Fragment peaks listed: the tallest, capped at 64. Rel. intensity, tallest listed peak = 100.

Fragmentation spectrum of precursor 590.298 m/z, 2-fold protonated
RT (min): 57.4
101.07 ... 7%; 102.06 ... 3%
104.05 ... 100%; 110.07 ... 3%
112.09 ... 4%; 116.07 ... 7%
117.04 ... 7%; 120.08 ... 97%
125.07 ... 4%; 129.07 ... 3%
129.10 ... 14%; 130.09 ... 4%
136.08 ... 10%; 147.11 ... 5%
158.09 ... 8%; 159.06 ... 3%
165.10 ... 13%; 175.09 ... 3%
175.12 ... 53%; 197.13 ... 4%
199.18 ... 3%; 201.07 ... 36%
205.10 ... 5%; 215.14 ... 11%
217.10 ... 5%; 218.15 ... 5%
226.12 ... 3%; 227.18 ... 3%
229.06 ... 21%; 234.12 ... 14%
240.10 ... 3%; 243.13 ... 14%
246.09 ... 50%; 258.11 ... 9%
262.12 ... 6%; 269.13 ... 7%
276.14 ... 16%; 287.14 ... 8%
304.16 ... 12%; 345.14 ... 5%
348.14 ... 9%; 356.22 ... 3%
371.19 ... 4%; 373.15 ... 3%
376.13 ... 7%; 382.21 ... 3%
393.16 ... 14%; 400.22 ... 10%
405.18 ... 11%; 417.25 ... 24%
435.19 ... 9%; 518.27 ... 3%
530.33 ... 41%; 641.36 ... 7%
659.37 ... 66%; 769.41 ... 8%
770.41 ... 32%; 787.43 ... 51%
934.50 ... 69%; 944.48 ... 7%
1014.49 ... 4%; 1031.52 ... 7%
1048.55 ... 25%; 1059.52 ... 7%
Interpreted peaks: 175.12 = y(1) +R, 304.16 = y(2) +E, 417.25 = y(3) +L, 530.33 = y(4) +I, 659.37 = y(5) +E, 787.43 = y(6) +Q, 934.50 = y(7) +F, 1048.55 = y(8) +N, 246.09 = b(2) +MN, 393.16 = b(3) +F, 158.09 = y(1)-NH3, 287.14 = y(2)-NH3, 400.22 = y(3)-NH3, 641.36 = y(5)-H2O, 770.41 = y(6)-NH3, 1031.52 = y(8)-NH3, 229.06 = b(2)-NH3, 376.13 = b(3)-NH3, 199.18 = int(IL-CO), 215.14 = int(EI-CO), 227.18 = int(IL), 234.12 = int(NF-CO), 240.10 = int(QE-H2O), 243.13 = int(EI), 258.11 = int(QE), 262.12 = int(NF), 276.14 = int(FQ), 356.22 = int(EIL), 371.19 = int(QEI), 405.18 = int(FQE), 518.27 = int(FQEI), 101.07 = Q immonium, 102.06 = E immonium, 104.05 = M immonium, 112.09 = R-NH3 immonium, 120.08 = F immonium
Proposed peptides:
#1 MNFQEILER (confident)
Formula: C51H82N14O16S; Backbone bonds with an ion: 8 of 8; Stretches of unproven order: none

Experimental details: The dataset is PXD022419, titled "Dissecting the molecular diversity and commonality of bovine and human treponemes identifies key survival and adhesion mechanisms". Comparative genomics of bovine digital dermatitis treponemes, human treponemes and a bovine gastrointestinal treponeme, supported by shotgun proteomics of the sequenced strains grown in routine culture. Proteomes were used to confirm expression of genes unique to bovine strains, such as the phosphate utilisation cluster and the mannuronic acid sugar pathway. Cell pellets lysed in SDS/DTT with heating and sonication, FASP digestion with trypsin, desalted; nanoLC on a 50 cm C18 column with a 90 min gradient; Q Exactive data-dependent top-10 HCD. Sample conditions: material: cell pellet. The enzyme used for digestion was trypsin. What were the spectra measured on? Q Exactive.